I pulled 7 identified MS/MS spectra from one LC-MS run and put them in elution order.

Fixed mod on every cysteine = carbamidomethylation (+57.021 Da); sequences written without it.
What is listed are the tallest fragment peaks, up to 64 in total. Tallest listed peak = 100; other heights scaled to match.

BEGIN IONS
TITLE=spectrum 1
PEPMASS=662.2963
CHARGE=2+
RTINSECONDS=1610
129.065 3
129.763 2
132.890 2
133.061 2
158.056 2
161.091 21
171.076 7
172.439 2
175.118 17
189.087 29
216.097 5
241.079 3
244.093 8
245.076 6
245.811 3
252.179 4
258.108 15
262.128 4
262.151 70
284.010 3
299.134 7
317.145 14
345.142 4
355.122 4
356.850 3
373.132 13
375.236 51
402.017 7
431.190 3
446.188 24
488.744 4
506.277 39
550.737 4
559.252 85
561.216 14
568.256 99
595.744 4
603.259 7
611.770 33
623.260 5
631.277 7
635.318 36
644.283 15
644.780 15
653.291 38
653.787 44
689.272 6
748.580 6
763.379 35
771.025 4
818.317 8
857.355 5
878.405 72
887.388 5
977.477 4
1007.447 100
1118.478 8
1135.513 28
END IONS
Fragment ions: 161.091 [a2], 171.076 [b2-H2O], 175.118 [y1], 189.087 [b2], 216.097 [int. SQ], 244.093 [int. DQ], 245.076 [int. ED], 258.108 [int. QE], 262.151 [y2], 299.134 [b3-H2O], 317.145 [b3], 345.142 [int. SQE], 375.236 [y3], 431.190 [y7-NH3^2], 446.188 [b4], 506.277 [y4], 559.252 [y9-H2O^2], 561.216 [b5], 568.256 [y9^2], 603.259 [y10-NH3^2], 611.770 [y10^2], 635.318 [y5], 653.291 [prec-H2O^2], 653.787 [prec-NH3^2], 689.272 [b6], 763.379 [y6], 818.317 [b7], 878.405 [y7], 1007.447 [y8], 1118.478 [y9-NH3], 1135.513 [y9]
Suggested sequence: TSQEDQEMLSR
Confidence: confident

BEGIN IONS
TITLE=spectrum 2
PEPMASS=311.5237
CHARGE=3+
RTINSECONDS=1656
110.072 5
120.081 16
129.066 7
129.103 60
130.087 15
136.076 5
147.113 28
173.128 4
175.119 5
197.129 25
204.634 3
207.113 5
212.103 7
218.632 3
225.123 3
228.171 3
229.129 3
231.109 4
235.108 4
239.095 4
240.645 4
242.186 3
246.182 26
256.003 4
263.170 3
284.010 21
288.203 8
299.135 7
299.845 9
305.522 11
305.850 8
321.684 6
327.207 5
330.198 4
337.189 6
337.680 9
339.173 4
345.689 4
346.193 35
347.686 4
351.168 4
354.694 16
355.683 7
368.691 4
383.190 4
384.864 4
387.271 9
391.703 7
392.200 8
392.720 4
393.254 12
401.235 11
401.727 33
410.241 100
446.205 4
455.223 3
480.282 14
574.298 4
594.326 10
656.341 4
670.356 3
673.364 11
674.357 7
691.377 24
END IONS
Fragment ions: 120.081 [immonium F], 129.103 [y1-H2O], 130.087 [y1-NH3], 147.113 [y1], 197.129 [y3^2], 207.113 [int. SF-CO], 212.103 [int. PN], 218.632 [b4-NH3^2], 228.171 [y2-H2O], 235.108 [int. SF], 240.645 [y4^2], 242.186 [b2], 246.182 [y2], 299.135 [int. PNS], 305.522 [prec-H2O^3], 305.850 [prec-NH3^3], 337.189 [y6-H2O^2], 337.680 [y6-NH3^2], 346.193 [y6^2], 393.254 [y3], 401.235 [y7-H2O^2], 401.727 [y7-NH3^2], 410.241 [y7^2], 446.205 [int. PNSF], 480.282 [y4], 594.326 [y5], 670.356 [b6-NH3], 673.364 [y6-H2O], 674.357 [y6-NH3], 691.377 [y6]
Suggested sequence: LKPNSFVK
Confidence: confident

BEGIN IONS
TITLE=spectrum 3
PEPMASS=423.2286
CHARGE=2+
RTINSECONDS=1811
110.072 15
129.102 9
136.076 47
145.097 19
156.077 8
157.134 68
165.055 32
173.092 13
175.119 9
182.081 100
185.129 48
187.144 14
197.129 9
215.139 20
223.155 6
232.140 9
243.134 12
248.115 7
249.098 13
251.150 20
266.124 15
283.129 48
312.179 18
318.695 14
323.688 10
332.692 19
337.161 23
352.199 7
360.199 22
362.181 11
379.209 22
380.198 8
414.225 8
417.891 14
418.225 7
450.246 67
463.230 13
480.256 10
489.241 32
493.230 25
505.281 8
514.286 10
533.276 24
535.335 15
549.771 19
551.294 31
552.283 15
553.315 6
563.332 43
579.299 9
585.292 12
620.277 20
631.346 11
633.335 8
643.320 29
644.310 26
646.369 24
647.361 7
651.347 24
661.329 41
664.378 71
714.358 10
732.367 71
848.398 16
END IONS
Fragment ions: 110.072 [immonium H], 136.076 [immonium Y], 157.134 [a2], 182.081 [y1], 185.129 [b2], 187.144 [int. IT-CO], 197.129 [int. IT-H2O], 215.139 [int. IT], 223.155 [int. HI-CO], 251.150 [int. HI], 266.124 [int. QH], 283.129 [y2], 323.688 [b6-H2O^2], 332.692 [b6^2], 337.161 [int. AQH], 352.199 [int. HIT], 379.209 [int. QHI], 414.225 [prec-H2O^2], 450.246 [b4], 480.256 [int. QHIT], 533.276 [y4], 535.335 [a5], 563.332 [b5], 643.320 [y5-H2O], 644.310 [y5-NH3], 646.369 [b6-H2O], 661.329 [y5], 664.378 [b6], 714.358 [y6-H2O], 732.367 [y6]
Suggested sequence: LAQHITY
Confidence: confident

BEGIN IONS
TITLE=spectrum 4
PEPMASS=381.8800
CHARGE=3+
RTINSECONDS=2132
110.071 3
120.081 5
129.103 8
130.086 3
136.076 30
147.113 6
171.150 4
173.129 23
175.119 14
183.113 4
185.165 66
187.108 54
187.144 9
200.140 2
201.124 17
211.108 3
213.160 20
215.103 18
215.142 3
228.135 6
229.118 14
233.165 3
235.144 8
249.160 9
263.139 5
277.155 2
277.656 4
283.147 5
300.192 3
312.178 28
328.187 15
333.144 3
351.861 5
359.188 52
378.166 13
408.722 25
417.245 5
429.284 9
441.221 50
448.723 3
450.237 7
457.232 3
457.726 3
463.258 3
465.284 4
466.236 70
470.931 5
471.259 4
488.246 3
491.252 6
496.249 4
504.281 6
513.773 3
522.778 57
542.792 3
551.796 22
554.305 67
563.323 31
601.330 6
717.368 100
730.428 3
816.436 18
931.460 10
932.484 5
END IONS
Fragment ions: 110.071 [immonium H], 136.076 [immonium Y], 175.119 [y1], 185.165 [a2], 187.108 [int. DV-CO], 201.124 [int. LD-CO], 213.160 [b2], 215.103 [int. DV], 229.118 [int. LD], 235.144 [int. VY-CO], 249.160 [int. YI-CO], 263.139 [int. VY], 277.155 [int. YI], 277.656 [y4^2], 300.192 [a3], 312.178 [y2], 328.187 [b3], 359.188 [y5^2], 378.166 [int. DVY], 408.722 [y6^2], 441.221 [y3], 457.232 [y7-H2O^2], 457.726 [y7-NH3^2], 466.236 [y7^2], 491.252 [int. LDVY], 513.773 [y8-H2O^2], 522.778 [y8^2], 554.305 [y4], 717.368 [y5], 816.436 [y6], 931.460 [y7]
Suggested sequence: VLDVYIEHR
Confidence: fairly confident

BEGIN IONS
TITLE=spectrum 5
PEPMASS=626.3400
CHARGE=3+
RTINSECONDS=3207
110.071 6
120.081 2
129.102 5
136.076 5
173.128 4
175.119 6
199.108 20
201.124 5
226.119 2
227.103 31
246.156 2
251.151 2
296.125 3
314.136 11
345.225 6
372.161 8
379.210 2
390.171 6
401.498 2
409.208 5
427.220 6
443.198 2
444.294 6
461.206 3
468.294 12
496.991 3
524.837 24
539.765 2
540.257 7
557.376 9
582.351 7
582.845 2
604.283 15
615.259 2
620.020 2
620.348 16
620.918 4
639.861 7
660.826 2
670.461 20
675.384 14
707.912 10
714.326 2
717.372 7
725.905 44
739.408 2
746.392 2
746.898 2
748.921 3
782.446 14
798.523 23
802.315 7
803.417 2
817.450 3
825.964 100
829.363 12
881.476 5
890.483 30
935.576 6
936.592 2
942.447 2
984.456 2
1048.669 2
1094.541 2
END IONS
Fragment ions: 110.071 [immonium H], 173.128 [int. SI-CO], 175.119 [y1], 199.108 [a2], 201.124 [int. SI], 227.103 [b2], 246.156 [y2], 251.151 [int. LH], 296.125 [b3-H2O], 314.136 [b3], 345.225 [y3], 379.210 [int. LHQ], 409.208 [b4-H2O], 427.220 [b4], 444.294 [y4], 468.294 [y8^2], 524.837 [y9^2], 540.257 [b10^2], 557.376 [y5], 582.351 [y10^2], 604.283 [b11^2], 620.348 [prec-H2O^3], 639.861 [y11^2], 660.826 [b12^2], 670.461 [y6], 675.384 [y12^2], 714.326 [b7], 717.372 [b13^2], 725.905 [y13^2], 782.446 [y14^2], 798.523 [y7], 817.450 [y15-NH3^2], 825.964 [y15^2], 829.363 [b8], 881.476 [y16-H2O^2], 890.483 [y16^2], 935.576 [y8], 942.447 [b9], 1048.669 [y9]
Suggested sequence: PQ(deam)SITADDLHQLLVVAR
Confidence: confident

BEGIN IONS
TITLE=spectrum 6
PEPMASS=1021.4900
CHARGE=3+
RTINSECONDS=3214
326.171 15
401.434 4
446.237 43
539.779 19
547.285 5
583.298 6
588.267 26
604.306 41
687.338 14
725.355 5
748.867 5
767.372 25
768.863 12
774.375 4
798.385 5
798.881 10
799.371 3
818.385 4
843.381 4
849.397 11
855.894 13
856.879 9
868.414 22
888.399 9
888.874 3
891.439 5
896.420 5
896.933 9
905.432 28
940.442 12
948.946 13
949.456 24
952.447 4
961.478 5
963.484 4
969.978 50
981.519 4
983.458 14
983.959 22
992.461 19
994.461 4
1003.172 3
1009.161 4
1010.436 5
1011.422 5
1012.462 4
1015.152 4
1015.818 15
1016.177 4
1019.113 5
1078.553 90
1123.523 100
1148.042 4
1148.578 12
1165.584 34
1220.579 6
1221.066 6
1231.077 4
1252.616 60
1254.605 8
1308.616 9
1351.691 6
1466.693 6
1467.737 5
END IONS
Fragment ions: 326.171 [int. PLD], 446.237 [y4], 539.779 [y10^2], 547.285 [y5], 583.298 [y11^2], 588.267 [int. PLDFD], 604.306 [y6], 687.338 [int. PLDFDV], 725.355 [y14-NH3^2], 767.372 [y7], 798.385 [b15^2], 798.881 [y15-NH3^2], 855.894 [b16^2], 868.414 [y8], 896.420 [b17-H2O^2], 905.432 [b17^2], 940.442 [b18-NH3^2], 948.946 [b18^2], 949.456 [b18^2 13C], 961.478 [y18-NH3^2], 963.484 [y9-H2O], 969.978 [y18^2], 983.458 [b19-H2O^2], 983.959 [b19-NH3^2], 992.461 [b19^2], 1010.436 [b10], 1015.152 [prec-H2O^3], 1078.553 [y10], 1123.523 [b11], 1148.042 [b22^2], 1148.578 [y11-NH3], 1165.584 [y11], 1220.579 [b12], 1221.066 [b23-NH3^2], 1252.616 [y12], 1308.616 [b25^2], 1351.691 [y13], 1466.693 [y14]
Suggested sequence: SSPPQMHSSAIPLDFDVSSPLTYGTPSSR as its M+1 isotope
Confidence: fairly confident

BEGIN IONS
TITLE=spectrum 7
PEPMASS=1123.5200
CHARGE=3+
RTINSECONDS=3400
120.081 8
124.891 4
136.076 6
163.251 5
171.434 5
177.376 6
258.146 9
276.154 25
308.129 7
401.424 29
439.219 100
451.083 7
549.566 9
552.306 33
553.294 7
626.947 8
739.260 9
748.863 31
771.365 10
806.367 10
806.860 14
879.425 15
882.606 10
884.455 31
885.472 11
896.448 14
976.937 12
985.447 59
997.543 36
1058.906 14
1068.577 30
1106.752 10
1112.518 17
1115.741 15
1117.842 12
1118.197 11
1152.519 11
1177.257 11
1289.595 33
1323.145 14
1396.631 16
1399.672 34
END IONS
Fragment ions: 120.081 [immonium F], 136.076 [immonium Y], 258.146 [y2-H2O], 276.154 [y2], 439.219 [y3], 552.306 [y4], 771.365 [b8], 806.367 [y13^2], 879.425 [y7-NH3], 884.455 [b9], 896.448 [y7], 976.937 [y16-NH3^2], 985.447 [y16^2], 997.543 [b10], 1068.577 [b11], 1117.842 [prec-NH3^3], 1396.631 [y11], 1399.672 [b14]
Suggested sequence: MPLGSAVDILATDDPNFSQEDQQDTQIYEK
Confidence: fairly confident

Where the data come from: This one is from Homo sapiens. For these spectra the fragmentation method was HCD.